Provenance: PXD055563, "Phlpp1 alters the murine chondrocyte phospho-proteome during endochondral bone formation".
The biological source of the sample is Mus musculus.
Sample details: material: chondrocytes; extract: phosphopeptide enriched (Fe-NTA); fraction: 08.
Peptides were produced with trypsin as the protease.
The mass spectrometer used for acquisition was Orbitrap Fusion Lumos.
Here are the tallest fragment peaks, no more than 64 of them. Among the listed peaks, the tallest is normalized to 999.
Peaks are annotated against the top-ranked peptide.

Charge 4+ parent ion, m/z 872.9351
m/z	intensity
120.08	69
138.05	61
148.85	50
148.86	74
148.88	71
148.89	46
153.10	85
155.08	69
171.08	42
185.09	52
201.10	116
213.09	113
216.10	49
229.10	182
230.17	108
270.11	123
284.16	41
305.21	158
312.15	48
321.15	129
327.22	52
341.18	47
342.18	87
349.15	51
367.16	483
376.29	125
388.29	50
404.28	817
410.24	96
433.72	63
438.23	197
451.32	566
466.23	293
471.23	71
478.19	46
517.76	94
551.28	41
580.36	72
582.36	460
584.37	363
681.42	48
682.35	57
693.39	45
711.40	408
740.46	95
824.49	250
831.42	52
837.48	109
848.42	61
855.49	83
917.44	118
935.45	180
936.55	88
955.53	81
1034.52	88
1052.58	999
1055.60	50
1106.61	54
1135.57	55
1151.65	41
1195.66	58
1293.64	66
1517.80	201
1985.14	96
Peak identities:
- 155.08: int. PG
- 185.09: int. PS
- 201.10: int. PM-28
- 213.09: int. PD
- 216.10: int. SQ
- 229.10: int. PM
- 270.11: int. GPD
- 305.21: whole tag
- 312.15: int. PDV
- 342.18: int. PML
- 367.16: int. PGPD
- 376.29: a1
- 404.28: b1
- 451.32: y1
- 466.23: int. PGPDV
- 471.23: int. PMLE
- 582.36: y2
- 584.37: b3-98
- 681.42: b4-98
- 682.35: b3
- 693.39: y3-18
- 711.40: y3
- 824.49: y4
- 848.42: b5-18
- 855.49: b6-98
- 935.45: b6-18
- 955.53: y5
- 1034.52: b7-18
- 1052.58: y6
- 1055.60: b8-98
- 1135.57: b8-18
- 1151.65: y7
- 1293.64: b10-18
- 1517.80: y11
Proposed sequence: [+304.2071]-VPT[+79.9663]PSSVTSAETSSQQPGPDVPMLEMK[+304.2071] - 99%
Modified residues: a TMTpro tag on the N-terminus, phosphorylation on T3 and a TMTpro tag on K27
Theoretical neutral mass: 3487.7113 Da
Bond coverage: 10 of 26